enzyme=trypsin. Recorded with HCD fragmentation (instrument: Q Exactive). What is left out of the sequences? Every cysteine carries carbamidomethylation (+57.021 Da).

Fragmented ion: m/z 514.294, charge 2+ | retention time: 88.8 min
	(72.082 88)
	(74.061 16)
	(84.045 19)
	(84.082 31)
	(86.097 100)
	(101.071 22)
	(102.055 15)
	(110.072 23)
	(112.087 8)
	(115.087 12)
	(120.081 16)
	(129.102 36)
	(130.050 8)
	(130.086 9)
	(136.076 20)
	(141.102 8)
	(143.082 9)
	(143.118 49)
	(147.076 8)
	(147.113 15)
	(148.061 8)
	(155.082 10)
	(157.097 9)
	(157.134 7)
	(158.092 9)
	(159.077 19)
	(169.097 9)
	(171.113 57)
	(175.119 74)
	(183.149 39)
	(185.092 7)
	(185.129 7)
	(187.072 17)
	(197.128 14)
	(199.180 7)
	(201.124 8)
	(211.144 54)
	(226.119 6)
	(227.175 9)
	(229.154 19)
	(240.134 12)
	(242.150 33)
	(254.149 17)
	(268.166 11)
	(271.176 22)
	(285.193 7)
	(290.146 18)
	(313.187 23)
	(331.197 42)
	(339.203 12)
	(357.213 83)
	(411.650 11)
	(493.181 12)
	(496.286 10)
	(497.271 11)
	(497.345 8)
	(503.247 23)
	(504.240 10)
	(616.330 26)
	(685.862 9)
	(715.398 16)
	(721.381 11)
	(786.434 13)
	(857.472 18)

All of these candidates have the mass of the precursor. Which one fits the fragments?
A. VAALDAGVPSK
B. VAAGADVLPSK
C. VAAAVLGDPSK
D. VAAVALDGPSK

Choice C, VAAAVLGDPSK.

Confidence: 99%
Annotated peaks:
y1: 147.11
y3: 331.20
y5: 503.25
y6: 616.33
y7: 715.40
y8: 786.43
y9: 857.47
b2: 171.11
b3: 242.15
b4: 313.19
y1-18: 129.10
y1-17: 130.09
a2: 143.12
a4: 285.19
Imm-V: 72.08
Imm-K-17: 84.08
Imm-L/I: 86.10